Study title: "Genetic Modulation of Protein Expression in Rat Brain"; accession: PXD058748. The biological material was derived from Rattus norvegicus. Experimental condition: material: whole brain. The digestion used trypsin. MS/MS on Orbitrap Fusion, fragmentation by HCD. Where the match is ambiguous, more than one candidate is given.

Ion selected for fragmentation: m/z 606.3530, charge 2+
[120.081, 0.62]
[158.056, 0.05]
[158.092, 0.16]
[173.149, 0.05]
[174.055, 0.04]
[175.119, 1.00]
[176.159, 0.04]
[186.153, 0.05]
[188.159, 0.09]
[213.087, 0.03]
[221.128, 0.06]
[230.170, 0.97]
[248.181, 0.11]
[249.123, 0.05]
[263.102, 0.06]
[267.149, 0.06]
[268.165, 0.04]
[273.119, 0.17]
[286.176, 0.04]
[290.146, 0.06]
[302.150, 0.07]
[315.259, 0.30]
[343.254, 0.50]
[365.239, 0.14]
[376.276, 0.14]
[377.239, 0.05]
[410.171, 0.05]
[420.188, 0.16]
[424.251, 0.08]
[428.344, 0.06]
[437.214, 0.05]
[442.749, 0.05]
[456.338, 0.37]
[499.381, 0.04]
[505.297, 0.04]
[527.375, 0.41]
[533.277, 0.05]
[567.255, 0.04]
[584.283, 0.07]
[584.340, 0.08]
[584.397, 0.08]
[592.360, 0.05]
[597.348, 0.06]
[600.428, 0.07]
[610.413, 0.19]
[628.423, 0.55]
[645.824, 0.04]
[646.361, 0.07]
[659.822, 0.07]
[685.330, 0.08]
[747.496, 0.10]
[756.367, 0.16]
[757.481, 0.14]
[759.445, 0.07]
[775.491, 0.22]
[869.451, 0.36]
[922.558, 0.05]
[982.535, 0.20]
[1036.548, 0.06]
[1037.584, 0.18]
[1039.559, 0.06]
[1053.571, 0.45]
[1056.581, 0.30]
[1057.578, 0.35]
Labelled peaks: y(1) (175.12), y(2) (290.15), y(3) (437.21), y(4) (584.28), y(5) (685.33), y(6) (756.37), y(7) (869.45), b(1) (343.25), b(2) (456.34), b(3) (527.38), b(4) (628.42), b(5) (775.49), b(6) (922.56), b(7) (1037.58), y(1)-NH3 (158.09), y(2)-NH3 (273.12), y(3)-NH3 (420.19), y(4)-NH3 (567.26), b(4)-H2O (610.41), b(5)-H2O (757.48), a(1) (315.26), a(2) (428.34), a(3) (499.38), a(4) (600.43), a(5) (747.50), parent-H2O++ (597.35), int(TF-CO) (221.13), int(TF) (249.12), int(FD) (263.10), int(LAT-H2O) (268.17), int(LAT) (286.18), int(FFD) (410.17), imm. F (120.08), intact tag (230.17)
Top hit: [+229.1629]-LLATFFDR
Reliability: 0.99
Modified residues: a TMT 6/10/11-plex tag on the N-terminus
Chemical formula: C55[13C]4H91N12[15N]O14
Calculated mass: 1210.6913 Da
Precursor error: +0.1 ppm
Protein's organism: Rattus norvegicus
Residues whose order the peaks leave open: none